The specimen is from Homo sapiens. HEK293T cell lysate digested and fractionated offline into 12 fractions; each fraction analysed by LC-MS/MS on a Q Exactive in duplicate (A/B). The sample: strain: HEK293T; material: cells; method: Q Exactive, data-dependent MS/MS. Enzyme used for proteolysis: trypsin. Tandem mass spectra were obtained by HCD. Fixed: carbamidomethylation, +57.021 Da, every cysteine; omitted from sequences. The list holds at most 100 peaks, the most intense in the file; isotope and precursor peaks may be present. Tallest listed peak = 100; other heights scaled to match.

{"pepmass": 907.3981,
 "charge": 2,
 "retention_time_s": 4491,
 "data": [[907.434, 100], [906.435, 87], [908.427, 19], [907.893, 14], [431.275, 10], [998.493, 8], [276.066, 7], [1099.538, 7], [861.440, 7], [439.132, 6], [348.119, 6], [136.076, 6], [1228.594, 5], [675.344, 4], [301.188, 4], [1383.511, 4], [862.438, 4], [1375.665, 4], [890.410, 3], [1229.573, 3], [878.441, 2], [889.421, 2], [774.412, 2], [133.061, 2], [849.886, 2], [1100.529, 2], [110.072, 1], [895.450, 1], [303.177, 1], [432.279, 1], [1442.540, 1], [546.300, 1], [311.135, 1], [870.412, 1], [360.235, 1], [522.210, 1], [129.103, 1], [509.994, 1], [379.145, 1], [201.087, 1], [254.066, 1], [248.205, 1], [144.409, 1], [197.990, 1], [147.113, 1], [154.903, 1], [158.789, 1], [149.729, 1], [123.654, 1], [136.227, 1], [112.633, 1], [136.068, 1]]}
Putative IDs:
1. DCYFETHSVEDAGRK	0.99
Chemical formula: C76H112N22O28S
Precursor mass error: +4.4 ppm
Share of listed intensity explained: 24%
Bonds covered: 13 of 14
From protein: Tetratricopeptide repeat protein 5 (TTC5, Q8N0Z6)
Position in protein: 28-42
Organism: Homo sapiens
Annotation: immonium H at 110.07, y1-H2O+ at 129.10, immonium Y at 136.08, y1+ at 147.11, b2+ at 276.07, y3+ at 360.24, y4+ at 431.28, y4+ M+1 at 432.28, b3+ at 439.13, y5+ at 546.30, y6+ at 675.34, y7+ at 774.41, y14++ at 849.89, y8+ at 861.44, y8+ M+1 at 862.44, y9+ at 998.49, y10+ at 1099.54, y11+ at 1228.59, y12+ at 1375.67, b11+ at 1383.51